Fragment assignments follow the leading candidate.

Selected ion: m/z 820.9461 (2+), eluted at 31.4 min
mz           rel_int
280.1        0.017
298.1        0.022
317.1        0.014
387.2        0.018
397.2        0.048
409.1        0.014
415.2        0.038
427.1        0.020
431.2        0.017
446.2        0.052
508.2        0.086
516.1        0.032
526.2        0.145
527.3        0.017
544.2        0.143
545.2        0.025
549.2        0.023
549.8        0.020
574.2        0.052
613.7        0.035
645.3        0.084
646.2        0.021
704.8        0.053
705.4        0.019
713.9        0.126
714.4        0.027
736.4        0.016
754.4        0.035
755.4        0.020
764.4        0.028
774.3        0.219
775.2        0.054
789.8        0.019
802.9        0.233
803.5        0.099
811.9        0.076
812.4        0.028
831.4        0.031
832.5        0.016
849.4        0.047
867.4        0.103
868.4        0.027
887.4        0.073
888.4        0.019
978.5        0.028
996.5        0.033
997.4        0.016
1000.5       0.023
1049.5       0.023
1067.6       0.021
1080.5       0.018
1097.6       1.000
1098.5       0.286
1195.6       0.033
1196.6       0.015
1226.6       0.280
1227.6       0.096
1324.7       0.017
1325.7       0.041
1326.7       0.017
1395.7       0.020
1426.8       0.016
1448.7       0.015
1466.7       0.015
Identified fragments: 1097.6 is y9+ | 1098.5 is y9+ iso1 | 1226.6 is y10+ | 774.3 is b7+ | 526.2 is b5-H2O+ | 544.2 is b5+ or y4+ | 867.4 is y7+ | 1227.6 is y10+ iso1 | 811.9 is precursor-H2O++ | 887.4 is b8+ | 775.2 is b7+ iso1 | 397.2 is b4-H2O+ | 849.4 is y7-H2O+ | 415.2 is b4+ | 754.4 is y6+ | 613.7 is y10++ | 516.1 is a5+ | 764.4 is y13++ | 868.4 is y7+ iso1 | 549.2 is y9++ | 755.4 is y6+ iso1 | 888.4 is b8+ iso1 | 736.4 is y6-H2O+ | 1448.7 is b13-H2O+ | 1466.7 is b13+
Putative peptide: LLGMEDDIPLRRGR
Match probability: 0.99
PTMs: none; Formula: C69H121N23O21S; Calculated monoisotopic mass: 1639.8828 Da; Precursor mass error: -3.1 ppm; Matched intensity: 66%; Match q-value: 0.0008; Protein match: Transient receptor potential cation channel subfamily M member 3 (TRPM3, Q9HCF6); Residues: 622-635; Protein's organism: Homo sapiens; Order not shown by the fragments: L2-M4, P9-G13

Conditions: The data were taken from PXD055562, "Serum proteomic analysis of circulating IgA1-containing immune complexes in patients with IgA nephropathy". Organism: Homo sapiens. Sample conditions: material: blood serum; extract: polymeric IgA1 fraction. Enzymatic digestion was performed using trypsin. The spectra were recorded on LTQ Orbitrap Velos. Fragment m/z values are accurate only to about 0.5.